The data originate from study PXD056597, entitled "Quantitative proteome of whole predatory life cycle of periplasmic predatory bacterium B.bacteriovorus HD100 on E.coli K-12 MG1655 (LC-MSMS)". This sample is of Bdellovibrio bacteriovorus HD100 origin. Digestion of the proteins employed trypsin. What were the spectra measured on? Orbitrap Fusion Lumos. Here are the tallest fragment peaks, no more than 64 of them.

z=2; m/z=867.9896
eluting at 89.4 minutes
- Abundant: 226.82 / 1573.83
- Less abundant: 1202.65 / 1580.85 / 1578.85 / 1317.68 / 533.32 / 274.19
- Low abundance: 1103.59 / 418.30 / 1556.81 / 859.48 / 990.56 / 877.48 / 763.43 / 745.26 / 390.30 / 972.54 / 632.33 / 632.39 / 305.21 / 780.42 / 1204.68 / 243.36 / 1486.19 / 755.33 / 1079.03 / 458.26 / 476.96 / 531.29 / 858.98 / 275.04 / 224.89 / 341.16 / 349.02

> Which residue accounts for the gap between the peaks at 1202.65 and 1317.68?
The gap amounts to 115.03; the matching residue is aspartate (D) at residue mass 115.03.

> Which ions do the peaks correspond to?
274.19 -> y2 +VR, 531.29 -> y4 +QE, 632.33 -> y5 +T, 972.54 -> y8 +NLL, 1103.59 -> y9 +M, 1202.65 -> y10 +V, 1317.68 -> y11 +D, 418.30 -> b1 +[TMTpro]-I, 533.32 -> b2 +D, 632.39 -> b3 +V, 763.43 -> b4 +M, 877.48 -> b5 +N, 990.56 -> b6 +L, 1204.68 -> b8 +LT, 390.30 -> a1, 858.98 -> prec-H2O++, 859.48 -> prec-NH3++, 305.21 -> tag ion

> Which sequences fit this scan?
  [TMTpro]-IDVMNLLTQEVR (prob. 0.99)